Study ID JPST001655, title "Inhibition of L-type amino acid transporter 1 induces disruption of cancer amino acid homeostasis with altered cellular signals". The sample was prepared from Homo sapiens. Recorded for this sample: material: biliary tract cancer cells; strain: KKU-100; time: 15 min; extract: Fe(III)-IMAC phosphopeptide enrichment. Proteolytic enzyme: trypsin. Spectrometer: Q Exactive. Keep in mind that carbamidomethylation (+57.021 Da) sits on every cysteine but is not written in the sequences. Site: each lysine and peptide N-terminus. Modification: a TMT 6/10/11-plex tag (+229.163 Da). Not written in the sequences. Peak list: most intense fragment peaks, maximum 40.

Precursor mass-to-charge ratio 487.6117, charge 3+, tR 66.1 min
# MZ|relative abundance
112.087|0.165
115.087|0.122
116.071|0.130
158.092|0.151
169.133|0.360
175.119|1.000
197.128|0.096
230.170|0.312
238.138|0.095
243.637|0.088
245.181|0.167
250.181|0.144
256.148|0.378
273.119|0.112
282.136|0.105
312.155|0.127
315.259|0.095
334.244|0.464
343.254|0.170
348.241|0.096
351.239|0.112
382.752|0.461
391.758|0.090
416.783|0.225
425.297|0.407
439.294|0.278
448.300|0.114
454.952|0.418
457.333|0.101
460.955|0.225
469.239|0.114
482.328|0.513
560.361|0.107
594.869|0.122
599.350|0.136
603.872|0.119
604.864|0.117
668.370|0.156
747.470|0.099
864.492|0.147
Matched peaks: y(1) +R at 175.119 | y(4)++ +PVD at 243.637 | y(5) +L at 599.350 | b(1) +I at 343.254 | b(2)++ +R at 250.181 | b(4)++ +PV at 348.241 | y(1)-NH3 at 158.092 | y(2)-NH3 at 273.119 | y(4)-NH3 at 469.239 | y(6)-H3PO4 at 668.370 | y(8)-H3PO4 at 864.492 | b(2)-NH3 at 482.328 | b(5)-H3PO4++ at 382.752 | b(6)-H3PO4++ at 439.294 | b(9)-H3PO4++ at 594.869 | a(1) at 315.259 | precursor-H3PO4+++ at 454.952 | int. PV-CO at 169.133 | int. PV at 197.128 | int. PVD at 312.155 | Imm-R-NH3 at 112.087 | tag ion at 230.170
Best hit: IRPVS(ph)LPVDR, 99%
Elemental formula: C59[13C]4H111N17[15N]O19P
Matched intensity: 62%
Observed mass: 1459.813 Da